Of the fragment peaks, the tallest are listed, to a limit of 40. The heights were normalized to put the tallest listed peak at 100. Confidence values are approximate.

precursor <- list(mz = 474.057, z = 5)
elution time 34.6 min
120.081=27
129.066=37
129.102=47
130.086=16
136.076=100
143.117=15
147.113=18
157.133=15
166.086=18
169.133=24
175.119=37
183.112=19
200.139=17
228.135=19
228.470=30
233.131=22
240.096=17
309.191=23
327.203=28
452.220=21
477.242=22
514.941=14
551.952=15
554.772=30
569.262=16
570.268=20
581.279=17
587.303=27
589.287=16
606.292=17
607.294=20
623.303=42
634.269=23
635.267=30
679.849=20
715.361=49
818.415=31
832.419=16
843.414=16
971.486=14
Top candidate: QVVIQQQIAIHHQQQFQHR
P(correct): 0.99
PTMs: none; Theoretical neutral mass: 2365.2516 Da; Intensity explained: 40%; Bonds covered: 12 of 18; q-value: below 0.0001; Source protein: Polyhomeotic-like protein 1 (PHC1, P78364); Residues: 392-410; Species: Homo sapiens; Precursor neutral mass: 2365.249 Da; Stretches of unproven order: Q1-V2, I4-Q7, F16-H18
Ion assignments: {"120.081": "imm. F", "175.119": "y1", "200.139": "a2", "228.135": "b2", "309.191": "b3-18", "327.203": "b3", "477.242": "y11^3+", "514.941": "y12^3+", "554.772": "y8^2+", "570.268": "y4-17", "587.303": "y4", "623.303": "y9^2+", "679.849": "y10^2+", "715.361": "y5", "843.414": "y6", "971.486": "y7"}

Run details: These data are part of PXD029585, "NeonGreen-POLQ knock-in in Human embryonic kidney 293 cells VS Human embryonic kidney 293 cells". The sample derives from Homo sapiens. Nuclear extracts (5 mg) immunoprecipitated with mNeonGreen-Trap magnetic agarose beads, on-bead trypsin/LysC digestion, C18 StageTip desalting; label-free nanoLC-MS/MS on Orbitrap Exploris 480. Conditions of this sample: strain: HEK-293T; material: nuclear extract; extract: mNeonGreen-Trap immunoprecipitation. Proteolysis: trypsin. Acquisition: HCD on Orbitrap Exploris 480.